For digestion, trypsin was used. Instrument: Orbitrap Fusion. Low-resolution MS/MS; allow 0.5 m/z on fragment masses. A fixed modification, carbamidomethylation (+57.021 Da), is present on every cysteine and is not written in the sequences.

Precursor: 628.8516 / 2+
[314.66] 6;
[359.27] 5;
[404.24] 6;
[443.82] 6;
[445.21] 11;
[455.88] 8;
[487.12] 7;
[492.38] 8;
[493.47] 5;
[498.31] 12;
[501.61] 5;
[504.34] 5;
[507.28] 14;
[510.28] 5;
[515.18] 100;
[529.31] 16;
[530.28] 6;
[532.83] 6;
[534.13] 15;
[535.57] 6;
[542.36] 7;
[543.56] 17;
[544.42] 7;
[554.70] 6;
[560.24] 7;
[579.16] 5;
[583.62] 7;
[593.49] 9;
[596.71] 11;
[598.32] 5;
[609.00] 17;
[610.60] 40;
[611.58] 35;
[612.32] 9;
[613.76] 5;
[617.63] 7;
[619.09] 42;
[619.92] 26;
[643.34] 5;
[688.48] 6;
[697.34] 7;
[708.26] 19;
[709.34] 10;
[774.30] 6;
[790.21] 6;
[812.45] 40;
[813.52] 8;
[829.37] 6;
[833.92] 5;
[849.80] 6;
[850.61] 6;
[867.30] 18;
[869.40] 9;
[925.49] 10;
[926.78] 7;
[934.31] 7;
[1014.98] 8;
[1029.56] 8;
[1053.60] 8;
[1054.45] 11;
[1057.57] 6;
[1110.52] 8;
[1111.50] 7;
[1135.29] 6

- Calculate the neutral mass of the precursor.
  The m/z less the proton mass (1.00728), all multiplied by 2, is 1255.689 Da.

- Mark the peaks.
  - y4, 445.21
- y9-H2O^2+, 492.38
- y5, 560.24
- y6, 688.48
- b6, 697.34
- b7, 812.45
- b7 isotope, 813.52
- b8, 925.49
- b9, 1053.60
- b10, 1110.52

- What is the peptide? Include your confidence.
  RVEALQDIQGK 99%